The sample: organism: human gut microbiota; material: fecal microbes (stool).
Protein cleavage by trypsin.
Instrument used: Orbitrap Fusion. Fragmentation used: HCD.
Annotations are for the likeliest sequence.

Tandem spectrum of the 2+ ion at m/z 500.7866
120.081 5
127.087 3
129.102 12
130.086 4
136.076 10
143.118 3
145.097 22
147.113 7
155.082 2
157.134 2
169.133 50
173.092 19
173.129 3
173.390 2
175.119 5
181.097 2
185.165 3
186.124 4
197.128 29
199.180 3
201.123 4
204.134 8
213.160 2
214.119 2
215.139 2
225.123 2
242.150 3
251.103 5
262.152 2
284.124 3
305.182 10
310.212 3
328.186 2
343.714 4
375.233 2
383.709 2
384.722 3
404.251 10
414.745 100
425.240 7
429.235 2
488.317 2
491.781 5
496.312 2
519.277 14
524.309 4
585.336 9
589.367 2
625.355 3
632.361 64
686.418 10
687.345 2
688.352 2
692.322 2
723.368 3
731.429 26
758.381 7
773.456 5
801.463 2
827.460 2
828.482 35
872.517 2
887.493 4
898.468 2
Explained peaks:
- y1-H2O, 129.102
- y1-NH3, 130.086
- a2, 145.097
- y1, 147.113
- b2-H2O, 155.082
- PV-CO internal, 169.133
- b2, 173.092
- VT-CO internal, 173.129
- VL-CO internal, 185.165
- y2-H2O, 186.124
- PV internal, 197.128
- VT internal, 201.123
- y2, 204.134
- VL internal, 213.160
- a3, 242.150
- y3, 305.182
- PVL internal, 310.212
- VLD internal, 328.186
- y4, 404.251
- y8 2+, 414.745
- PVLD internal, 425.240
- LDVT internal, 429.235
- precursor-H2O 2+, 491.781
- y5, 519.277
- PVLDV internal, 524.309
- PVLDVT internal, 625.355
- y6, 632.361
- y7, 731.429
- y8, 828.482
Best match: ATPVLDVTGK [99%]
Chemical formula: C44H77N11O15
Theoretical neutral mass: 999.5601 Da
Precursor error: -1.4 ppm
Matched intensity: 79%